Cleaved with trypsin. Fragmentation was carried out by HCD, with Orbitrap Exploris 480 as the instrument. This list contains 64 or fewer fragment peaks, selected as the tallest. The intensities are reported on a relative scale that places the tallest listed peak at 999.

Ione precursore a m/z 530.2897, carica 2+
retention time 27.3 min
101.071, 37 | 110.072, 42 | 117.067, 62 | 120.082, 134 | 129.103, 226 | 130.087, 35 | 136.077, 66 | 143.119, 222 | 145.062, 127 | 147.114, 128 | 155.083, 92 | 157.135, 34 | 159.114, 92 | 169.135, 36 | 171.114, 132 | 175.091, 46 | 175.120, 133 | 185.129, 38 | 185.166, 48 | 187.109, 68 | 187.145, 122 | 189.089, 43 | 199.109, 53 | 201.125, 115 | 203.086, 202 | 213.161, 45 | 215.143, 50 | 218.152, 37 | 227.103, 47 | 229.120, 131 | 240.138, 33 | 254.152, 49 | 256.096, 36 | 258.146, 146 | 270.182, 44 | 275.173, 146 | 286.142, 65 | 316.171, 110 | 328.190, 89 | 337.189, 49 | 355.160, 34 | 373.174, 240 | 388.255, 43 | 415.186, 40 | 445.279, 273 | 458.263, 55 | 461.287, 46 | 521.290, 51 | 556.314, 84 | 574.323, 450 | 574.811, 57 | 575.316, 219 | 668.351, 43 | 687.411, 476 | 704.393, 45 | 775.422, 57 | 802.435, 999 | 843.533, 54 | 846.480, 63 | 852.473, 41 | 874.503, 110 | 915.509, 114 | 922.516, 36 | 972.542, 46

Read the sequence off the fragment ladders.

The precursor m/z of 530.2897 at charge 2+ translates to a neutral mass of 1058.565 Da.

The y series goes from the C-terminus, and its starting value is water plus a proton (19.018):
y1 147.114: +128.096 = K
y2 218.152: +71.038 = A
y3 275.173: +57.021 = G
y4 388.255: +113.082 = L/I
y5 445.279: +57.024 = G
y6 574.323: +129.044 = E
y7 687.411: +113.088 = L/I
y8 802.435: +115.024 = D
y10 972.542: +170.107 = possibly A + V, or G + L/I (order not shown)
Remaining mass between the last y ion and MH+: 87.03 = S

b series, read from the N-terminus, beginning at a proton (1.007):
b2 145.062: +144.055 = possibly G + S (order not shown)
b3 258.146: +113.084 = L/I
b4 373.174: +115.028 = D

Between the cleavages of b 145.062 and y 972.542, by the precursor mass: 57.02 = G

Calculated mass 1058.561 Da; matched peptide SGLDIEGLGAK. These steps cannot tell L from I.

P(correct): 99%
Peak identities:
  147.114 y1
  218.152 y2
  275.173 y3
  388.255 y4
  445.279 y5
  574.323 y6
  687.411 y7
  802.435 y8
  458.263 y9^2
  972.542 y10
  145.062 b2
  258.146 b3
  373.174 b4
  129.103 y1-18
  130.087 y1-17
  201.125 y2-17
  556.314 y6-18
  240.138 b3-18
  355.160 b4-18
  117.067 a2
  521.290 prec-18^2
  143.119 int GL-28
  171.114 int GL
  229.120 int LD
  286.142 int GLD
  415.186 int DIEG